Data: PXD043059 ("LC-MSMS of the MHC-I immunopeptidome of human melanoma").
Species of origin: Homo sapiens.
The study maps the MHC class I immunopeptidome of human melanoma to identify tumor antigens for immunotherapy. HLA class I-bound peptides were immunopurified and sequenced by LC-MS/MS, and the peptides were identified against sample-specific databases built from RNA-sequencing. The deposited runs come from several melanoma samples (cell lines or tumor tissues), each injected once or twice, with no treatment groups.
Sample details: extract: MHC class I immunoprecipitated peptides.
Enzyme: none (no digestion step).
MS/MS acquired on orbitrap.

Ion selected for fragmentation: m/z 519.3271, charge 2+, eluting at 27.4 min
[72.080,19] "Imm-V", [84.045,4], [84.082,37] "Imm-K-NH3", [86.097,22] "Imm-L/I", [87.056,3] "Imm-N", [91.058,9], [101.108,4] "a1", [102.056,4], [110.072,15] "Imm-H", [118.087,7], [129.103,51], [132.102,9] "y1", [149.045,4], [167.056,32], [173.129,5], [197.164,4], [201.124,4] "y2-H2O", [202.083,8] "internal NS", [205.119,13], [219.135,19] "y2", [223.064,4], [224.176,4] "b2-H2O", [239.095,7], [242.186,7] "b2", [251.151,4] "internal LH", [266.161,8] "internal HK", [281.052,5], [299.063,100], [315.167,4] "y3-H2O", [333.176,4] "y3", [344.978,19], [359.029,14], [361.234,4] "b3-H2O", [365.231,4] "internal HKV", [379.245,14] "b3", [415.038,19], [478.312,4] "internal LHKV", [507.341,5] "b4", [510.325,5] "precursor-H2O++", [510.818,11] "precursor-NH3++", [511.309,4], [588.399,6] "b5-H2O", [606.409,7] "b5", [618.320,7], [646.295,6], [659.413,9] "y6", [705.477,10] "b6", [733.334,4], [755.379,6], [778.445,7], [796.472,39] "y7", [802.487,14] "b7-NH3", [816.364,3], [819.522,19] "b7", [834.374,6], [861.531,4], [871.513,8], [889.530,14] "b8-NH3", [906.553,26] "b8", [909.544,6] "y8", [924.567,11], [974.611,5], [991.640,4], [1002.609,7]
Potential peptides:
1. KLHKVVNSI (very high, 99%)
Chemical formula: C47H84N14O12; Precursor error: +0.3 ppm; Intensity explained: 49%; Bond coverage: 8 of 8; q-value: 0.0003; From protein: Aminoacylase-1 (ACY1, Q03154); Taxon: Homo sapiens